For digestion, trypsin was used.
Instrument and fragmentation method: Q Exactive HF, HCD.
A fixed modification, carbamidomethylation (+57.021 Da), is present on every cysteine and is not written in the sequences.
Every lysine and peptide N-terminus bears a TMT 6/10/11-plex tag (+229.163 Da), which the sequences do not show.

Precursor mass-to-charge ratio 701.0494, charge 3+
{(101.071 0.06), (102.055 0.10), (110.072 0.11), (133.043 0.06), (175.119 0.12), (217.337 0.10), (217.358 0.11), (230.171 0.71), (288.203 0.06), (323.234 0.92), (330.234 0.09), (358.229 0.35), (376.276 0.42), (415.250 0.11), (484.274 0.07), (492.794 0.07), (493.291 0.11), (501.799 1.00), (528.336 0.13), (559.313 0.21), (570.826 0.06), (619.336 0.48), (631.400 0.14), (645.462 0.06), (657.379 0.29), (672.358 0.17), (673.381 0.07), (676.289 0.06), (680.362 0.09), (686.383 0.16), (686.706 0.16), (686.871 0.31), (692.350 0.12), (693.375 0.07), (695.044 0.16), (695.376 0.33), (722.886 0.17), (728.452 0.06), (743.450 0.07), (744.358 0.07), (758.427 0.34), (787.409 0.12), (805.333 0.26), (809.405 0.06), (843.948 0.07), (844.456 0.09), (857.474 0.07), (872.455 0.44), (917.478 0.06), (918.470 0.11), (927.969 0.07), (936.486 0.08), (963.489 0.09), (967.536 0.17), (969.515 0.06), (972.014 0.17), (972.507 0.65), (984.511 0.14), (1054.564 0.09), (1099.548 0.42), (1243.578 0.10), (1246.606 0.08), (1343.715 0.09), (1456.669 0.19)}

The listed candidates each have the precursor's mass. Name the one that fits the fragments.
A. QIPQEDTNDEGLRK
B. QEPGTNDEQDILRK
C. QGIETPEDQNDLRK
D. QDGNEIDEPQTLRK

Final answer: C, QGIETPEDQNDLRK. Matching b and y ions: 6 for A, 7 for B, 18 for C and 6 for D.

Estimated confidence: near certain
Peak labels: 101.07 is imm Q, 102.06 is imm E, 230.17 is whole tag, 323.23 is y(3)²⁺, 330.23 is a(1), 358.23 is b(1), 376.28 is y(1), 415.25 is b(2), 492.79 is y(6)-H2O²⁺, 493.29 is y(6)-NH3²⁺, 501.80 is y(6)²⁺, 528.34 is b(3), 559.31 is y(7)²⁺, 645.46 is y(3), 657.38 is b(4), 672.36 is y(9)²⁺, 695.04 is prec-H2O³⁺, 695.38 is prec-NH3³⁺, 722.89 is y(10)²⁺, 758.43 is b(5), 787.41 is y(11)²⁺, 843.95 is y(12)²⁺, 844.46 is y(12)²⁺ isotope, 872.46 is y(13)²⁺, 1099.55 is b(8), 1343.72 is y(9), 1456.67 is b(11)